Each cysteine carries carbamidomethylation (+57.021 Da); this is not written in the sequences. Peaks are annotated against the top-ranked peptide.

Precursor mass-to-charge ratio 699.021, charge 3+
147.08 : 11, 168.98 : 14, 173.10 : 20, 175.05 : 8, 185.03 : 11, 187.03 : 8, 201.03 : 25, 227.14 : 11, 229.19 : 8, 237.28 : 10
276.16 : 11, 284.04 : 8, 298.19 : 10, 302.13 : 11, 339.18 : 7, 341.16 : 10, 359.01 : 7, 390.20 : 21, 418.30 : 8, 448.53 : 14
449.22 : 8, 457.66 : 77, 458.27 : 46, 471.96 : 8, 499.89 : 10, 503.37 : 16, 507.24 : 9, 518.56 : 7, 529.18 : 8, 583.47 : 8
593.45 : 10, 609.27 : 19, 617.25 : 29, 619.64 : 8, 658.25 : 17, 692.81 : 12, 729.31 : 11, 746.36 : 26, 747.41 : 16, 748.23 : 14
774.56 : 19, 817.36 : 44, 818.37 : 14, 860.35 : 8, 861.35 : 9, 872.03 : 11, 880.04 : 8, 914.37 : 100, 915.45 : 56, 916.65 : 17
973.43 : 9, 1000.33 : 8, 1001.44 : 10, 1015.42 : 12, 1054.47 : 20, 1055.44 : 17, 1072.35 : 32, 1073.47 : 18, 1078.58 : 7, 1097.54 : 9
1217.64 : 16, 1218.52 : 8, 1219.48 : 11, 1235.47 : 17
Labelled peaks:
ion	m/z
y(1)	175.05
y(3)	390.20
y(5)	617.25
y(6)	746.36
y(7)	817.36
y(8)	914.37
y(8)++	457.66
y(9)	1015.42
y(10)	1072.35
y(11)	1235.47
b(2)	201.03
b(3)	302.13
b(4)	359.01
b(6)	529.18
y(10)-H2O	1054.47
y(11)-H2O++	609.27
b(3)-H2O	284.04
b(4)-H2O	341.16
b(7)-H2O	658.25
a(2)	173.10
y(4) or b(10)-H2O++	503.37
b(8)-H2O or y(6)-NH3	729.31
y(7) isotope	818.37
y(8) isotope	915.45
y(10)-H2O isotope	1055.44
y(10) isotope	1073.47
Proposed peptide: AETGIGFALYGTPAENLTNR - 99%
PTMs: none | Calculated mass: 2094.0382 Da | Bonds covered: 13 of 19 | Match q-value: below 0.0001 | Source protein: Anaerobic ribonucleoside-triphosphate reductase (nrdD, D6GQE0) | Species: Filifactor alocis | Measured neutral mass: 2094.041 Da

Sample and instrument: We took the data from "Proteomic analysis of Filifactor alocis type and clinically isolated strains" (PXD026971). Material from Filifactor alocis was analysed. Recorded for this sample: material: cells; medium: fastidious anaerobe agar; time: 3 days; extract: tryptic digest (PreOmics iST). Enzyme used for proteolysis: trypsin. The mass spectrometer used was Orbitrap Fusion, with HCD as the fragmentation method. Fragment tolerance: 0.5 m/z.